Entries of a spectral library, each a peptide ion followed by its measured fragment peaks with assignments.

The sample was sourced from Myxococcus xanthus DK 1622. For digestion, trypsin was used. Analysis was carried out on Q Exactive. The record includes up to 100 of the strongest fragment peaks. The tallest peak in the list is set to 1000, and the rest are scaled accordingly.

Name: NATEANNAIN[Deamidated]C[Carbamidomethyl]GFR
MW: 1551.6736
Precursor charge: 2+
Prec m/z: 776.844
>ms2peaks
MZ=110.072|INT=130
MZ=120.081|INT=153 "Imm-F"
MZ=129.102|INT=148
MZ=141.066|INT=61
MZ=147.112|INT=36
MZ=158.092|INT=458 "a2"
MZ=173.092|INT=58 "AT internal"
MZ=175.119|INT=388 "y1"
MZ=186.088|INT=537 "b2"
MZ=196.144|INT=57
MZ=197.129|INT=61
MZ=203.102|INT=66 "TE-CO internal"
MZ=213.086|INT=48 "TE-H2O internal"
MZ=214.155|INT=156
MZ=215.139|INT=68
MZ=225.098|INT=43
MZ=225.123|INT=50
MZ=231.097|INT=184 "TE internal"
MZ=244.131|INT=41
MZ=251.150|INT=65
MZ=269.125|INT=328 "b3-H2O"
MZ=270.107|INT=48 "b3-NH3"
MZ=274.186|INT=38
MZ=284.123|INT=46 "ATE-H2O internal"
MZ=284.199|INT=41
MZ=287.136|INT=187 "b3"
MZ=302.134|INT=64 "ATE internal"
MZ=303.213|INT=67
MZ=340.160|INT=41
MZ=366.175|INT=64
MZ=379.208|INT=204 "y3"
MZ=398.168|INT=179 "b4-H2O"
MZ=416.179|INT=45 "b4"
MZ=418.247|INT=45
MZ=469.204|INT=53 "b5-H2O"
MZ=475.185|INT=59
MZ=487.217|INT=49 "b5"
MZ=539.240|INT=833 "y4"
MZ=547.239|INT=61
MZ=548.232|INT=171
MZ=560.352|INT=125
MZ=584.235|INT=63 "b6-NH3"
MZ=636.251|INT=44
MZ=654.268|INT=1000 "y5"
MZ=662.333|INT=44
MZ=703.822|INT=125
MZ=712.828|INT=289
MZ=740.863|INT=81
MZ=767.353|INT=537 "y6"
MZ=767.873|INT=190
MZ=838.386|INT=314 "y7"
MZ=860.444|INT=46
MZ=905.471|INT=79
MZ=935.401|INT=51 "y8-NH3"
MZ=952.438|INT=288 "y8"
MZ=953.417|INT=49
MZ=991.507|INT=47
MZ=1049.453|INT=58 "y9-NH3"
MZ=1066.473|INT=410 "y9"
MZ=1120.492|INT=66 "y10-NH3"
MZ=1135.512|INT=68
MZ=1137.512|INT=416 "y10"
MZ=1163.543|INT=65
MZ=1266.564|INT=275 "y11"
MZ=1304.596|INT=70
MZ=1310.625|INT=164
MZ=1367.609|INT=149 "y12"
P(correct): 99%